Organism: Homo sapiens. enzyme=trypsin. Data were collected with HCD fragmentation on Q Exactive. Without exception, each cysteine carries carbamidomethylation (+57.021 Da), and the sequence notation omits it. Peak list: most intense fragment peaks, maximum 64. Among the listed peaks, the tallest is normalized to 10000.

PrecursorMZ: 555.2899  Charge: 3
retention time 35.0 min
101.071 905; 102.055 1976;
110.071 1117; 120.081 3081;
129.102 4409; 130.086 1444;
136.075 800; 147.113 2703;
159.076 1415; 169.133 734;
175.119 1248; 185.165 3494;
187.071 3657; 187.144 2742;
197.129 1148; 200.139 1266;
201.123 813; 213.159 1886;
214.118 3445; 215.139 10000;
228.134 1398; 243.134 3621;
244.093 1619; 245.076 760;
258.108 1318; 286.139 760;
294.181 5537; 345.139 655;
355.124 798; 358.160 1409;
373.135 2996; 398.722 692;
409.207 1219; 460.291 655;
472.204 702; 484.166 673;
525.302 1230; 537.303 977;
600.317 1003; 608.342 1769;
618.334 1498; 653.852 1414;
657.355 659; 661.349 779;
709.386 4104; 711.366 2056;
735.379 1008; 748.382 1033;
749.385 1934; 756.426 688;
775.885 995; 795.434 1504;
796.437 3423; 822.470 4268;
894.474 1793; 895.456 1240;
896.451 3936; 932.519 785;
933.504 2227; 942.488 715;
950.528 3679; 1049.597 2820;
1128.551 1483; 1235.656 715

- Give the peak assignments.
    147.11 y1
  294.18 y2
  409.21 y3
  537.30 y4
  608.34 y5
  709.39 y6
  822.47 y7
  950.53 y8
  1049.60 y9
  525.30 y9++
  1235.66 y11
  618.33 y11++
  653.85 y12++
  711.37 y13++
  775.89 y14++
  243.13 b2
  358.16 b3
  129.10 y1-H2O
  130.09 y1-NH3
  932.52 y8-H2O
  933.50 y8-NH3
  215.14 a2
  159.08 internal DA-CO
  187.07 internal DA
  200.14 internal AK
  228.13 internal VQ
  244.09 internal DAG
  245.08 internal ED
  258.11 internal AGE
  286.14 internal GEV
  373.14 internal EDAG
  101.07 Q immonium
  102.06 E immonium
  120.08 F immonium

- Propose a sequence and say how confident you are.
  LEDAGEVQLTAKDFK, probability 0.99